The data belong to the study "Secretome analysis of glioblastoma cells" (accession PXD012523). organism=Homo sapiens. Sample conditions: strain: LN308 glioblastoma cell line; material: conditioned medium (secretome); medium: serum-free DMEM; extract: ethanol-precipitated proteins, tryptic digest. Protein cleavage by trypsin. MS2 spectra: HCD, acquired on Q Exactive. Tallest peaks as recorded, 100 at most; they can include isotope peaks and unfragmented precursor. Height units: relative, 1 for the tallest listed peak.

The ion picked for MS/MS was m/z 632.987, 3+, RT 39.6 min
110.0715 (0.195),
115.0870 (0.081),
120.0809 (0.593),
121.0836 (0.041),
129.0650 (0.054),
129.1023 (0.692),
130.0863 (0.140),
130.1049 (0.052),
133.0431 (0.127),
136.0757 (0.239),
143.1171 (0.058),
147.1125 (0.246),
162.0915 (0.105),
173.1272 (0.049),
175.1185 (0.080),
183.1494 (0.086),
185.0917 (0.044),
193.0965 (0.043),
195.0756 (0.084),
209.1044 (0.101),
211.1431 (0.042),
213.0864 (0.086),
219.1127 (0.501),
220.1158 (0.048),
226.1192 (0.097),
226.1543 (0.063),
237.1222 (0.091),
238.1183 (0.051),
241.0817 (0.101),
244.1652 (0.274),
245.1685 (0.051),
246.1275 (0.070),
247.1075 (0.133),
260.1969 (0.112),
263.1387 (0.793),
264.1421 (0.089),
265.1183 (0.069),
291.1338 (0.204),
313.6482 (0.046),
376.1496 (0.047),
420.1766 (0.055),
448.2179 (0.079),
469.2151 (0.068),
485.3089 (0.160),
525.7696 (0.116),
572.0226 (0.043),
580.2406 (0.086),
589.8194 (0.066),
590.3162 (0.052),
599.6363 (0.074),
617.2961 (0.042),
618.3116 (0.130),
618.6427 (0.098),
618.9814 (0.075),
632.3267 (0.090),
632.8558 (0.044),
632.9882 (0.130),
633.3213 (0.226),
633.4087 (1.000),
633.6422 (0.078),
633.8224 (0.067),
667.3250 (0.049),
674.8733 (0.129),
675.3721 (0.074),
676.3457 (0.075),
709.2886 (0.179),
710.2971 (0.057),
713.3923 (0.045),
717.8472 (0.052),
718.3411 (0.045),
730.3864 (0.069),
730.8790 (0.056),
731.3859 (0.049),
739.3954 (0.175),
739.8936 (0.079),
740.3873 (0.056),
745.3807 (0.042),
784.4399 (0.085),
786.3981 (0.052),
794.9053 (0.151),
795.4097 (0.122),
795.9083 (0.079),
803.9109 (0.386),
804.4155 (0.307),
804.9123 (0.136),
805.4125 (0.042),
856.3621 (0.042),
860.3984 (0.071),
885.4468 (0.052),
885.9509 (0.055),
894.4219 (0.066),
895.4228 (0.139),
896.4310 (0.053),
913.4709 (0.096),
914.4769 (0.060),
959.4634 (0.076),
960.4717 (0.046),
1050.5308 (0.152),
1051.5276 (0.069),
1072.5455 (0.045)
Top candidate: (+26.02)-TYEEGLKHEANNPQLK
Assignment confidence: 0.75
Could also be: nothing close
Peak assignments: 110.0715 [immonium H], 129.1023 [y1-H2O], 130.0863 [y1-NH3], 130.1049 [y1-H2O isotope], 136.0757 [immonium Y], 147.1125 [y1], 260.1969 [y2], 263.1387 [a2], 264.1421 [a2 isotope], 291.1338 [b2], 420.1766 [b3], 485.3089 [y4], 525.7696 [y9++], 589.8194 [y10++], 590.3162 [y10++ isotope], 632.9882 [precursor+++], 633.3213 [precursor+++ isotope], 674.8733 [y12++], 675.3721 [y12++ isotope], 713.3923 [y6], 730.3864 [y13-H2O++], 730.8790 [y13-NH3++], 731.3859 [y13-NH3++ isotope], 739.3954 [y13++], 739.8936 [y13++ isotope], 784.4399 [y7], 794.9053 [y14-H2O++], 795.4097 [y14-H2O++ isotope], 795.9083 [y14-H2O++ 2nd isotope], 803.9109 [y14++], 804.4155 [y14++ isotope], 804.9123 [y14++ 2nd isotope], 805.4125 [y14++ 3rd isotope], 885.4468 [y15++], 885.9509 [y15++ isotope], 913.4709 [y8], 914.4769 [y8 isotope], 1050.5308 [y9], 1051.5276 [y9 isotope]